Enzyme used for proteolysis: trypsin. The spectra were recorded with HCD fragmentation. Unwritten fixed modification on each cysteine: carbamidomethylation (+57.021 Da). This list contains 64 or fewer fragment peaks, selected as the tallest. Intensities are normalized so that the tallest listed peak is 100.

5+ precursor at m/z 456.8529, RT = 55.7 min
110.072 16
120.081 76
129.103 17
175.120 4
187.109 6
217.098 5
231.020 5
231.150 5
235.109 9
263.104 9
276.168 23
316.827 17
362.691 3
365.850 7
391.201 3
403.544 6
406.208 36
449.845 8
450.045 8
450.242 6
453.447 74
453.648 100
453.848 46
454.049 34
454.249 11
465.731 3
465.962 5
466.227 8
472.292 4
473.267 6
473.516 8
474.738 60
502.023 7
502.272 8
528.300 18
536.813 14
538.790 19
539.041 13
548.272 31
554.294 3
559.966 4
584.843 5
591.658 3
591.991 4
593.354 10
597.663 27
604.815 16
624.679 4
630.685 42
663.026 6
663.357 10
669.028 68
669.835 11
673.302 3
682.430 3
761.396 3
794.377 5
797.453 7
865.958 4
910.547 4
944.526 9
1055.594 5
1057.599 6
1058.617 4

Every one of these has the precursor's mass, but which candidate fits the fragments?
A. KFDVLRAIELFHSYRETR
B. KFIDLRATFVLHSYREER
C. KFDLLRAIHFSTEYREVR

It is A, KFDVLRAIELFHSYRETR. Matching the b and y ions to the spectrum gives 18 for A, 3 for B and 5 for C.

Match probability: 0.99
Peak assignments:
Imm-H: 110.072
Imm-F: 120.081
y(1): 175.120
int FD-CO: 235.109
int FD: 263.104
y(7)^3+: 316.827
y(5)^2+: 362.691
y(8)^3+: 365.850
b(3): 391.201
y(9)^3+: 403.544
y(6)^2+: 406.208
prec-NH3^5+: 453.447
prec-NH3^5+ isotope: 453.648
prec-NH3^5+ 2nd isotope: 453.848
prec-NH3^5+ 3rd isotope: 454.049
y(7)-H2O^2+: 465.731
y(7)-NH3^2+: 466.227
b(8)^2+: 472.292
y(7)^2+: 474.738
b(9)-NH3^2+: 528.300
b(9)^2+: 536.813
y(8)^2+: 548.272
y(13)^3+: 559.966
b(10)-NH3^2+: 584.843
b(10)^2+: 593.354
y(14)^3+: 597.663
y(9)^2+: 604.815
y(15)^3+: 630.685
b(16)^3+: 669.028
y(12)^2+: 761.396
y(6)-NH3: 794.377
b(9)-NH3: 1055.594